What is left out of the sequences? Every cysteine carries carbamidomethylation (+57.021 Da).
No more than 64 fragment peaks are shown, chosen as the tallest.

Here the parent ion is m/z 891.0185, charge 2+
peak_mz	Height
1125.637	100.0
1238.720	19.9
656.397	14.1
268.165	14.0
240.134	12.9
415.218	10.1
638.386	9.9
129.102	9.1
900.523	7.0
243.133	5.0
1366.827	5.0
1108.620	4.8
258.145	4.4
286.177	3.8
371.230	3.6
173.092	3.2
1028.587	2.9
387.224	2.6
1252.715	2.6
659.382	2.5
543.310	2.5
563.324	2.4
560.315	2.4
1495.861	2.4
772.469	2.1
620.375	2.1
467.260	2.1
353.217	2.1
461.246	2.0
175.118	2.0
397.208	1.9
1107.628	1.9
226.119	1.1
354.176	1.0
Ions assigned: [(175.12, "y1 +R"), (461.25, "y4 +NTA"), (560.32, "y5 +V"), (659.38, "y6 +V"), (772.47, "y7 +I"), (900.52, "y9 +GA"), (1028.59, "y10 +Q"), (1125.64, "y11 +P"), (563.32, "y11 2+"), (1238.72, "y12 +L"), (1366.83, "y13 +K"), (1495.86, "y14 +E"), (173.09, "b2 +AT"), (286.18, "b3 +I"), (415.22, "b4 +E"), (543.31, "b5 +K"), (656.40, "b6 +L"), (1107.63, "y11-H2O"), (1108.62, "y11-NH3"), (268.17, "b3-H2O"), (397.21, "b4-H2O"), (638.39, "b6-H2O"), (387.22, "a4"), (226.12, "internal PQ"), (240.13, "internal EK-H2O"), (243.13, "internal IE"), (258.15, "internal EK"), (353.22, "internal IEK-H2O"), (354.18, "internal PQGA"), (371.23, "internal IEK"), (467.26, "internal PQGAI")]
Proposed peptide: ATIEKLPQGAIVVNTAR (99%)
Mods: none
Chemical formula: C78H137N23O24
Theoretical neutral mass: 1780.0207 Da
Error: +1.0 ppm
From protein: Glycerate dehydrogenase (HYPDE_23958, N0B2T1)
Protein positions: 225-241

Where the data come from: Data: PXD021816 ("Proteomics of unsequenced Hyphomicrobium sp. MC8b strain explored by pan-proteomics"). The sample was obtained from Hyphomicrobium sp. MC8b. Recorded for this sample: strain: MC8b; material: cells; medium: mineral minimal medium; time: exponential phase; genome: PRJEB40967. Digestion of the proteins employed trypsin. Acquisition was done on Q Exactive HF.